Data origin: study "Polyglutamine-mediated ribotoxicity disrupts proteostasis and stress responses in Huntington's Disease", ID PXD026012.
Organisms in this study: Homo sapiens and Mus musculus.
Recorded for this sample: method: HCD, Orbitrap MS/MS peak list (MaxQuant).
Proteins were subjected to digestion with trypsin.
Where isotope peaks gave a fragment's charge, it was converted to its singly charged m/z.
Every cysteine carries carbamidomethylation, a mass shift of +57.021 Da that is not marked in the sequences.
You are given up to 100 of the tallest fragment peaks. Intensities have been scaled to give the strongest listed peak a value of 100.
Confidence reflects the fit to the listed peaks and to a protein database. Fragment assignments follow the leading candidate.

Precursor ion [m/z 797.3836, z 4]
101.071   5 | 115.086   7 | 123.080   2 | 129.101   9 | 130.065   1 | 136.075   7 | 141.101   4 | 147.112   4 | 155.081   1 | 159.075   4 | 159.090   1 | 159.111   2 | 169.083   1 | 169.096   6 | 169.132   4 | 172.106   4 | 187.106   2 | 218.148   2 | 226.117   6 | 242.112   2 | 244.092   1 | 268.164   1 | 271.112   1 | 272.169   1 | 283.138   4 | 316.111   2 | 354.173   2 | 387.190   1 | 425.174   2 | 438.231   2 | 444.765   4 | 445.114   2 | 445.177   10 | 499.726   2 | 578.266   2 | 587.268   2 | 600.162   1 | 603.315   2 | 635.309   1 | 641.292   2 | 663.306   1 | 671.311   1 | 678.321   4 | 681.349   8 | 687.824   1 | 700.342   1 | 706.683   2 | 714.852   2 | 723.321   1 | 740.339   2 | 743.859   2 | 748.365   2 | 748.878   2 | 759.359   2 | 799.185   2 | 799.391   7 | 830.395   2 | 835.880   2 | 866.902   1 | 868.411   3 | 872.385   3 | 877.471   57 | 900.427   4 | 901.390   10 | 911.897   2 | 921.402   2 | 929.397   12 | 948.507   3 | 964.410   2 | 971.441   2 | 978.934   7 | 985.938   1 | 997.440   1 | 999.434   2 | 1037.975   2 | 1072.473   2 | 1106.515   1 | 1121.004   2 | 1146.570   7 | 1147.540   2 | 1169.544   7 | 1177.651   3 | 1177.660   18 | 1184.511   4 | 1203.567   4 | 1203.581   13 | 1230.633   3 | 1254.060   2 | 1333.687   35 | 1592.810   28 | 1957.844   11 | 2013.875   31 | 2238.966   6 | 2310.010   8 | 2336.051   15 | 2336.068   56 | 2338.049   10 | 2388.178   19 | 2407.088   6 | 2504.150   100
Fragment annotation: 147.112 y1 +K, 438.231 y3 +YQ, 681.349 y6 +GSV, 877.471 y8 +PV, 948.507 y9 +A, 1230.633 y12 +GPQ, 159.075 b2 +AS, 929.397 b17^2+, 978.934 b18^2+ +V, 2013.875 b19 +G, 2238.966 b21 +PQ, 2310.010 b22 +A, 2407.088 b23 +P, 971.441 b28^3+, 129.101 y1-18, 268.164 internal APV, 283.138 internal GPQ, 354.173 internal GPQA, 101.071 imm(Q), 136.075 imm(Y)
Potential peptides: {"ASGANYSFHKESTSFQDVGPQAPVGSVYQK": "90%"}
Theoretical neutral mass: 3185.5054 Da; Explained intensity: 27%; Cleavages seen: 11 of 29; Precursor neutral mass: 3185.505 Da; Order not fixed by the main ion series: A1-S2, G3-D17, P20-Q21, G25-V27